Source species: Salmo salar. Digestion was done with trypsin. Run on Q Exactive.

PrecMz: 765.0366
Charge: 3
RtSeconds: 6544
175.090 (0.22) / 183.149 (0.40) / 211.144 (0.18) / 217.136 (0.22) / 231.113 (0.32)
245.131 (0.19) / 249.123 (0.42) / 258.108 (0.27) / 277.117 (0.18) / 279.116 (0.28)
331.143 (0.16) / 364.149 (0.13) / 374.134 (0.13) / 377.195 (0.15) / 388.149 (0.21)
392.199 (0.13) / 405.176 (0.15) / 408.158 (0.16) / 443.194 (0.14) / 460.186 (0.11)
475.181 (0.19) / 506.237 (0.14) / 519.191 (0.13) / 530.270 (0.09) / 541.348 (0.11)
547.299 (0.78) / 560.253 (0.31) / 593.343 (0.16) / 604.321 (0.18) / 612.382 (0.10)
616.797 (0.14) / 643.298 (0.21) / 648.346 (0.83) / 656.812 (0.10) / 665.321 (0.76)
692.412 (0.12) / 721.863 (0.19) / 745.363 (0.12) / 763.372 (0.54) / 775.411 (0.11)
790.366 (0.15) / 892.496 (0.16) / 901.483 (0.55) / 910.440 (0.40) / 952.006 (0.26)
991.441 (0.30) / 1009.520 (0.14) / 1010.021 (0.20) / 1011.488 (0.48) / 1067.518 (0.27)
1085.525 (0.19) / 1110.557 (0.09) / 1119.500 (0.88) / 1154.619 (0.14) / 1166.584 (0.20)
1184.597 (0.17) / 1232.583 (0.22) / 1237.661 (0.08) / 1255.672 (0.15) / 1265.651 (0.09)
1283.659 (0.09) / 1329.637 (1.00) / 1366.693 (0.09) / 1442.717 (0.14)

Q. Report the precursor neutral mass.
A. 2292.088 Da, from (m/z − 1.00728) × 3.

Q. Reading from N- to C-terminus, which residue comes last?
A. R, that is, arginine.

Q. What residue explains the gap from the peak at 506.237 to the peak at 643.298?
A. A gap of 137.061 fits histidine (H), residue mass 137.059.

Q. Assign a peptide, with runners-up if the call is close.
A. AMQEFMILPIGASNFHEAMR 0.99

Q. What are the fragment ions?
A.
  175.090 a2
  331.143 b3
  377.195 y3
  392.199 int. FMI
  405.176 int. QEF
  408.158 int. EFM
  460.186 b4
  506.237 y4
  560.253 y10++
  616.797 y11++
  643.298 y5
  656.812 y12-NH3++
  665.321 y12++
  721.863 y13++
  790.366 y6
  991.441 y8
  1119.500 y10
  1232.583 y11
  1329.637 y12
  1442.717 y13

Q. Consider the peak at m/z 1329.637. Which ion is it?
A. The peak at m/z 1329.637 belongs to y12, i.e. the last 12 residues (PIGASNFHEAMR), charge 1+.

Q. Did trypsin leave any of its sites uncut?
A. No.

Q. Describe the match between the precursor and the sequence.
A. Theoretical m/z 765.0357; mass error +1.1 ppm.